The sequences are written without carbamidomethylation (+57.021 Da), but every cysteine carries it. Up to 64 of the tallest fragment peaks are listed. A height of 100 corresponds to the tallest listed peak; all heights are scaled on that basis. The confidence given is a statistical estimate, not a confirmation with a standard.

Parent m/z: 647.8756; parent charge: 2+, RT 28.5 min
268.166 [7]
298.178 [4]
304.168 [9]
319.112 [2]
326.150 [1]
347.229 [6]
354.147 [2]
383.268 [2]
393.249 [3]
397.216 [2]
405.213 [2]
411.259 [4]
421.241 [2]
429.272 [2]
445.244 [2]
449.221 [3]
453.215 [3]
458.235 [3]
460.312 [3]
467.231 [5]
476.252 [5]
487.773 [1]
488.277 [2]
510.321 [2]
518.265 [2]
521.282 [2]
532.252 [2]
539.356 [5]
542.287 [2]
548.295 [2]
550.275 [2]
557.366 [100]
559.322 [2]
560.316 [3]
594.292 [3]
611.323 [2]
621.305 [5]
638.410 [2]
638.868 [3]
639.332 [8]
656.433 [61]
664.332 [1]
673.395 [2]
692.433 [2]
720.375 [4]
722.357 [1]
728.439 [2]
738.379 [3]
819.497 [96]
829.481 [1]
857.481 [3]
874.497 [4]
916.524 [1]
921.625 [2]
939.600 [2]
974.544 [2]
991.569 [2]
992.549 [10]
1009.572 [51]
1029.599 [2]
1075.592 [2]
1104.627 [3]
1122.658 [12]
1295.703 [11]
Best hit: ATLW[Trp->Kynurenin]YVPLSLK
ID confidence: high, 90%
Modified residues: oxidation to kynurenine on W4 | Monoisotopic mass: 1293.7333 Da | Bond coverage: 7 of 10
Annotated peaks: 347.229 is y3 +SLK, 460.312 is y4 +L, 557.366 is y5 +P, 656.433 is y6 +V, 819.497 is y7 +Y, 1009.572 is y8 +W[Trp->Kynurenin], 1122.658 is y9 +L, 476.252 is b4, 738.379 is b6 +YV, 539.356 is y5-18, 991.569 is y8-18, 992.549 is y8-17, 268.166 is b3-18, 458.235 is b4-18, 621.305 is b5-18, 720.375 is b6-18, 638.868 is precursor-18^2, 298.178 is internal-PLS, 304.168 is internal-LW[Trp->Kynurenin], 326.150 is internal-W[Trp->Kynurenin]Y-28, 354.147 is internal-W[Trp->Kynurenin]Y, 405.213 is internal-TLW[Trp->Kynurenin], 411.259 is internal-PLSL, 453.215 is internal-W[Trp->Kynurenin]YV, 467.231 is internal-LW[Trp->Kynurenin]Y

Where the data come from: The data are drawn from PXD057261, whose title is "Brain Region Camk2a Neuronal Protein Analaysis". The sample was sourced from Mus musculus. Experimental condition: extract: BONCAT-labelled protein enrichment (DBCO beads). Protein digestion was performed with trypsin. Acquisition was done on timsTOF Pro.